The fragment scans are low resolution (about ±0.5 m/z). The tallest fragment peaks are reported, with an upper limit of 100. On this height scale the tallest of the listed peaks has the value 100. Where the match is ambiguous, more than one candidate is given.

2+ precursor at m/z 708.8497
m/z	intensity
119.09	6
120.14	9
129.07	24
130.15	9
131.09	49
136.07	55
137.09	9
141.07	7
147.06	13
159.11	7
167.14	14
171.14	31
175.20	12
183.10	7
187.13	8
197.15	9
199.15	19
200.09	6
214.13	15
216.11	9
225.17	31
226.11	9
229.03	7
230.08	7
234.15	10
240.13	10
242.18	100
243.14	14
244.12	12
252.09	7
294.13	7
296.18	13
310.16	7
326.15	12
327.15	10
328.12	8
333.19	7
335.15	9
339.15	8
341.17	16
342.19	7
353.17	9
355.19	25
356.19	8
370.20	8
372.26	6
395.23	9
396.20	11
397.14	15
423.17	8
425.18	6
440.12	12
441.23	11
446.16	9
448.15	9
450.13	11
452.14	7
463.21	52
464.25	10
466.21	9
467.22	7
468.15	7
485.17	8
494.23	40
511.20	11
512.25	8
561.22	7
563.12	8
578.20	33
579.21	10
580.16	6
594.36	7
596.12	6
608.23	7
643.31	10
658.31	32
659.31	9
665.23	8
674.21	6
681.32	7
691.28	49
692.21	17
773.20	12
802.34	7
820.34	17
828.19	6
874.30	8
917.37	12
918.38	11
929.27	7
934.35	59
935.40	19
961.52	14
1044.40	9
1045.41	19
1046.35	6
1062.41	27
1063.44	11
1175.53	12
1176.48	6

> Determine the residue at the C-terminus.
It is arginine (R).

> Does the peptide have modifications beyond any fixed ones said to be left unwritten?
Yes, namely carbamidomethylation on C10.

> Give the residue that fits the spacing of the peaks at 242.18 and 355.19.
The two peaks differ by 113.01; this matches leucine or isoleucine (L/I), residue mass 113.08.

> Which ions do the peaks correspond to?
mz,ion
175.20,y1+ +R
335.15,y2+ +C(cam)
463.21,y3+ +Q
578.20,y4+ +D
691.28,y5+ +I
820.34,y6+ +E
934.35,y7+ +N
1062.41,y8+ +Q
1175.53,y9+ +L
242.18,b2+ +IQ
355.19,b3+ +L
446.16,y3-NH3+
561.22,y4-NH3+
674.21,y5-NH3+
802.34,y6-H2O+
917.37,y7-NH3+
1044.40,y8-H2O+
1045.41,y8-NH3+
225.17,b2-NH3+
466.21,b4-NH3+
214.13,a2+
356.19,b3+ 13C
464.25,y3+ 13C
579.21,y4+ 13C
692.21,y5+ 13C
935.40,y7+ 13C
1046.35,y8-NH3+ 13C
1063.44,y8+ 13C
1176.48,y9+ 13C

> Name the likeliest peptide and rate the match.
IQLQNEIDQC(cam)R
Conf.: confident, 99%

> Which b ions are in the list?
b2 and b3.

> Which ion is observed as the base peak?
At m/z 242.18 the ion is b2+, which denotes the first 2 residues (IQ), charge 1+.